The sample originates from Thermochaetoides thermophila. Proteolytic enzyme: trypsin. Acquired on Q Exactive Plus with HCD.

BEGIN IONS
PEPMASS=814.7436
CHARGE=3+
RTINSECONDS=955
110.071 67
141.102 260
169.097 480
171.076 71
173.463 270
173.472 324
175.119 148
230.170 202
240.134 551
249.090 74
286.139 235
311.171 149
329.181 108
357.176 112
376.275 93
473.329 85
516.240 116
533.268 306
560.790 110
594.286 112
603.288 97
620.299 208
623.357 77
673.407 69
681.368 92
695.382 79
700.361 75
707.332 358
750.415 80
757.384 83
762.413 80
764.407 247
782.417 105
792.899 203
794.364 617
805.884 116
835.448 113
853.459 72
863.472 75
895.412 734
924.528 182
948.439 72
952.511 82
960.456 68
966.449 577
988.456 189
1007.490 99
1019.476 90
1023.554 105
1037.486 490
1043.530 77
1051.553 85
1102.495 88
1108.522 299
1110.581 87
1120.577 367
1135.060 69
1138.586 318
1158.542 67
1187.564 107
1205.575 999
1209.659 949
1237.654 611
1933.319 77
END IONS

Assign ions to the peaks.
175.119 -> y1 | 533.268 -> y5 | 620.299 -> y6 | 707.332 -> y7 | 794.364 -> y8 | 895.412 -> y9 | 966.449 -> y10 | 1037.486 -> y11 | 1108.522 -> y12 | 1205.575 -> y13 | 603.288 -> y13 2+ | 1043.530 -> y22 2+ | 286.139 -> b3 | 357.176 -> b4 | 681.368 -> b7 | 1051.553 -> b11 | 1138.586 -> b12 | 1237.654 -> b13 | 516.240 -> y5-NH3 | 948.439 -> y10-H2O | 1019.476 -> y11-H2O | 1187.564 -> y13-H2O | 594.286 -> y13-H2O 2+ | 1120.577 -> b12-H2O | 560.790 -> b12-H2O 2+ | 329.181 -> a4 | 1023.554 -> a11 | 1209.659 -> a13 | 141.102 -> internal AP-CO | 169.097 -> internal AP | 240.134 -> internal APA | 311.171 -> internal PAAA

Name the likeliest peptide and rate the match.
LGDAPARPSSVSVPAAATSSSPSSSR, firm

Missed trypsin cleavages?
Count: 0.

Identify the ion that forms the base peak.
The peak at m/z 1205.575 is assigned to y13, which represents the last 13 residues (PAAATSSSPSSSR), charge 1+.